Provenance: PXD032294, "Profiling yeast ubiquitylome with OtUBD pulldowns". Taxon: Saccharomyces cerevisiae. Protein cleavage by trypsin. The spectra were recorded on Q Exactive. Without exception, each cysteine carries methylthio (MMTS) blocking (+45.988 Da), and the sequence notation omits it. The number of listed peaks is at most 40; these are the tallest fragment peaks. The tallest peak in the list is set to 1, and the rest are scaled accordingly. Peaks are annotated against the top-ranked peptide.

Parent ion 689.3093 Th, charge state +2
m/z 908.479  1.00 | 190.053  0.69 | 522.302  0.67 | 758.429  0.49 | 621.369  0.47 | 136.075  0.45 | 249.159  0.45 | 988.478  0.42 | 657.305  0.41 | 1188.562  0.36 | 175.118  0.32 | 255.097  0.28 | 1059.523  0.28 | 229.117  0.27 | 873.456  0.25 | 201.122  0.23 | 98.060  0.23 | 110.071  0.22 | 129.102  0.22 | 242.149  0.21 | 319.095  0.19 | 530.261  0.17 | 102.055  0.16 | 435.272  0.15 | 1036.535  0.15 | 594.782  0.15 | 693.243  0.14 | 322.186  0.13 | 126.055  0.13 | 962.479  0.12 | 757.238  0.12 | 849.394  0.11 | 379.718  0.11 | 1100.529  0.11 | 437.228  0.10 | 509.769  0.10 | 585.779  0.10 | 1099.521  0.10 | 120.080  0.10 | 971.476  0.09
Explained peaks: y1 +R at 175.12, y2 +F at 322.19, y3 +L at 435.27, y4 +S at 522.30, y5 +V at 621.37, y6 +H at 758.43, y6 2+ at 379.72, y7 +D at 873.46, y7 2+ at 437.23, y8 +D at 988.48, y9 +A at 1059.52, y9 2+ at 530.26, y10 +E at 1188.56, y10 2+ at 594.78, b1 +(+42.01)-M(+15.99) at 190.05, b2 +E at 319.10, b6 at 757.24, y10-H2O 2+ at 585.78, b2-CH4SO at 255.10, b6-CH4SO at 693.24, prec-CH4SO 2+ at 657.31, SL internal at 201.12, immonium E at 102.06, immonium H at 110.07, immonium F at 120.08
Putative peptide: (+42.01)-M(+15.99)EADDHVSLFR
Confidence in the match: 0.99
Modified residues: acetylation on the N-terminus and oxidation on M1
Matched intensity: 64%
Bonds covered: 10 of 10
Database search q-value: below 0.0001
Protein match: Vacuolar protein sorting-associated protein 68 (VPS68, Q12016)
Organism: Saccharomyces cerevisiae
Measured neutral mass: 1376.604 Da